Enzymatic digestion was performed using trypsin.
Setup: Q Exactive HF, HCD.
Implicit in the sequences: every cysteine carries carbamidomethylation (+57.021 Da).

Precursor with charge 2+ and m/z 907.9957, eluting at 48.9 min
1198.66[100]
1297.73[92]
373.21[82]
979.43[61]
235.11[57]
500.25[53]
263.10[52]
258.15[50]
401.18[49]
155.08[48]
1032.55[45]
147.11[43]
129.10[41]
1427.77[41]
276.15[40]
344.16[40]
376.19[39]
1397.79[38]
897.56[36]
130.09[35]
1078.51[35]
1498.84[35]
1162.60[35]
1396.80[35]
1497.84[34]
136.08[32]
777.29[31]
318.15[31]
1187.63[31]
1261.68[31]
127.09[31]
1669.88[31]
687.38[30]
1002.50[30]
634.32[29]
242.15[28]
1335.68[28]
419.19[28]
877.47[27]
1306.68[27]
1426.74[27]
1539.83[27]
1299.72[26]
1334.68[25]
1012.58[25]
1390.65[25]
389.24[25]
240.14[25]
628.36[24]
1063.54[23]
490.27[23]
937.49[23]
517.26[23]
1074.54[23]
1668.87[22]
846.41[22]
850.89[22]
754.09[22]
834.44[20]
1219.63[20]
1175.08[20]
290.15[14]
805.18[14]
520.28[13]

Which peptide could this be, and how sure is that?
GPYTVVWDRLPAALEK 0.99

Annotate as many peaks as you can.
{"127.09": "a2", "129.10": "y1-18", "130.09": "y1-17", "136.08": "imm. Y", "147.11": "y1", "155.08": "b2", "240.14": "internal-PAA", "258.15": "y2-18", "276.15": "y2", "290.15": "a3", "318.15": "b3", "389.24": "y3", "401.18": "b4-18", "419.19": "b4", "500.25": "b5-18", "628.36": "y6", "897.56": "y8", "1012.58": "y9", "1074.54": "b9", "1187.63": "b10", "1198.66": "y10", "1297.73": "y11", "1396.80": "y12", "1397.79": "y12 iso1", "1426.74": "b13", "1497.84": "y13", "1498.84": "y13 iso1", "1539.83": "b14", "1668.87": "b15", "1669.88": "b15 iso1"}

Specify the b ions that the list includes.
b2, b3, b4, b9, b10, b13, b14 and b15.